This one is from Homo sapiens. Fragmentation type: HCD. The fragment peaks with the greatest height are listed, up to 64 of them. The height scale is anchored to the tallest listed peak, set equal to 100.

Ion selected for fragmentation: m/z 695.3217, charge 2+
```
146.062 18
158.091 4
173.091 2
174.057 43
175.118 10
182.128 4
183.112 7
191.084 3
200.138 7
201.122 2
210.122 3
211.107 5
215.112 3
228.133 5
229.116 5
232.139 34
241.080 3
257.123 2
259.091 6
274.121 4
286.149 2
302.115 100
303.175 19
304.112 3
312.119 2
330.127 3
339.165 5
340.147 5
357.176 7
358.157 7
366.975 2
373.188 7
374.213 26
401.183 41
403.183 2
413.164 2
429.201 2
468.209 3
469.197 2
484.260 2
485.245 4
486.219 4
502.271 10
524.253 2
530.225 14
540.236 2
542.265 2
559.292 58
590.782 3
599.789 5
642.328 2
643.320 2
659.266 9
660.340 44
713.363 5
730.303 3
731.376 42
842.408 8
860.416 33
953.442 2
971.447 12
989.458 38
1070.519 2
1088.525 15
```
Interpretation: [Acetyl]-MQVEEATGQAAGR
Confidence: 99%
Calculated monoisotopic mass: 1388.6354 Da | Matched intensity: 94% | Bonds covered: 12 of 12 | Source protein: Rho GTPase-activating protein 36 (ARHGAP36, Q6ZRI8) | Order taken from the database: none
Ions assigned:
a(1): 146.062
y(1)-NH3: 158.091
int. AT: 173.091
b(1): 174.057
y(1): 175.118
int. QV-CO: 200.138
int. VE-CO: 201.122
int. VE-H2O: 211.107
y(2)-NH3: 215.112
int. QV: 228.133
int. VE: 229.116
y(2): 232.139
int. EE-H2O: 241.080
int. GQA: 257.123
int. EE: 259.091
a(2): 274.121
y(3)-NH3: 286.149
b(2): 302.115
y(3): 303.175
int. EEA-H2O: 312.119
int. EEA: 330.127
int. QVE-H2O: 339.165
int. VEE-H2O: 340.147
int. QVE: 357.176
int. VEE: 358.157
a(3): 373.188
y(4): 374.213
b(3): 401.183
y(5)-NH3: 485.245
int. QVEE: 486.219
y(5): 502.271
b(4): 530.225
y(6)-NH3: 542.265
y(6): 559.292
y(12)-H2O++: 599.789
y(7)-H2O: 642.328
b(5): 659.266
y(7): 660.340
y(8)-H2O: 713.363
b(6): 730.303
y(8): 731.376
y(9)-H2O: 842.408
y(9): 860.416
y(10)-H2O: 971.447
y(10): 989.458
y(11)-H2O: 1070.519
y(11): 1088.525